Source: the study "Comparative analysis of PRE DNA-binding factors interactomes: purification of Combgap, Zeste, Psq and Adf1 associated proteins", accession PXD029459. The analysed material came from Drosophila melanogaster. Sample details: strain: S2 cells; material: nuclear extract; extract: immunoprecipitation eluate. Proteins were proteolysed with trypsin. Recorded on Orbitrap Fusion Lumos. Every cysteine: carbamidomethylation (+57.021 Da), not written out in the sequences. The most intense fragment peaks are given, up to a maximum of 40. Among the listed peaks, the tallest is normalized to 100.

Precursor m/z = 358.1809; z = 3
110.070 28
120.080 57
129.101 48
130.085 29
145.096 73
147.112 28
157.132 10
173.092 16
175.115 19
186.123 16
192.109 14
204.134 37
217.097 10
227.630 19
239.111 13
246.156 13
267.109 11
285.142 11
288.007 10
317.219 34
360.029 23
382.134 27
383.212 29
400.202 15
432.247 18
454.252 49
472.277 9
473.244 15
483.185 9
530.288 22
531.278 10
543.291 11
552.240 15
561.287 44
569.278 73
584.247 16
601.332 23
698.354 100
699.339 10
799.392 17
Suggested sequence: TATTHEDLGK, almost certain, 99%
Modified residues: none
Calculated mass: 1071.5197 Da
Mass error: +1.1 ppm
Bond coverage: 8 of 9
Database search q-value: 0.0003
Neutral mass: 1071.521 Da
Identified fragments:
ion	m/z
imm. H	110.070
y1-H2O	129.101
y1-NH3	130.085
a2	145.096
y1	147.112
b2	173.092
y2-H2O	186.123
y2	204.134
internal HE	267.109
y3	317.219
internal HED	382.134
y7²⁺	400.202
y4	432.247
internal THED	483.185
y5	561.287
y6	698.354
y7	799.392